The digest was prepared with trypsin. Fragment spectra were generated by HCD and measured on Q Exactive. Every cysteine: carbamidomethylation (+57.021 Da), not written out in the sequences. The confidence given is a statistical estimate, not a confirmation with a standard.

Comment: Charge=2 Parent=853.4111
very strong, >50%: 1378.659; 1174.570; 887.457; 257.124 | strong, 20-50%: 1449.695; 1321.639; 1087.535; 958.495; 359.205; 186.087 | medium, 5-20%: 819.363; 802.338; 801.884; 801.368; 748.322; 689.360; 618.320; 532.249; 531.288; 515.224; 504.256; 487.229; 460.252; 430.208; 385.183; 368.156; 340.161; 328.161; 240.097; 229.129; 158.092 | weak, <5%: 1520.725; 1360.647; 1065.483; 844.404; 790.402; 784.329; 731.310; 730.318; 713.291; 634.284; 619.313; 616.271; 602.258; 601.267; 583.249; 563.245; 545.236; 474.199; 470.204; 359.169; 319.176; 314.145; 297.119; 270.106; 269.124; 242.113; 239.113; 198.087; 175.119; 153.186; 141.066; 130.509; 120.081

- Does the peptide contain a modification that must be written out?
  None.

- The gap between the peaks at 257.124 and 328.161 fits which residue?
  It works out to 71.037, which fits alanine (A) (residue mass 71.037).

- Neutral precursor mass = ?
  Computed: 1704.808 Da. Method: (m/z − 1.00728) × 2.

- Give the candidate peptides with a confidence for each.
  - NAAAGFSEAPTASATPSR (0.99)

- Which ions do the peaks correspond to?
  y1 (175.119), y3 (359.205), y4 (460.252), y5 (531.288), y6 (618.320), y7 (689.360), y8 (790.402), y9 (887.457), y10 (958.495), y11 (1087.535), y12 (1174.570), y13 (1321.639), y14 (1378.659), y15 (1449.695), y16 (1520.725), b2 (186.087), b3 (257.124), b4 (328.161), b5 (385.183), b6 (532.249), b8 (748.322), b9 (819.363), y14-H2O (1360.647), b3-H2O (239.113), b3-NH3 (240.097), b5-NH3 (368.156), b6-NH3 (515.224), b7-H2O (601.267), b7-NH3 (602.258), b8-H2O (730.318), b9-NH3 (802.338), a2 (158.092), a3 (229.129), a6 (504.256), parent-H2O++ (844.404), F immonium (120.081)

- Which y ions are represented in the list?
  y1, y3, y4, y5, y6, y7, y8, y9, y10, y11, y12, y13, y14, y15 and y16.

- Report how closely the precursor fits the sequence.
  Theoretical m/z = 853.4106, thus error = +0.5 ppm.

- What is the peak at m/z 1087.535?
  The ion observed at m/z 1087.535 is y11. It represents the last 11 residues (EAPTASATPSR), charge 1+.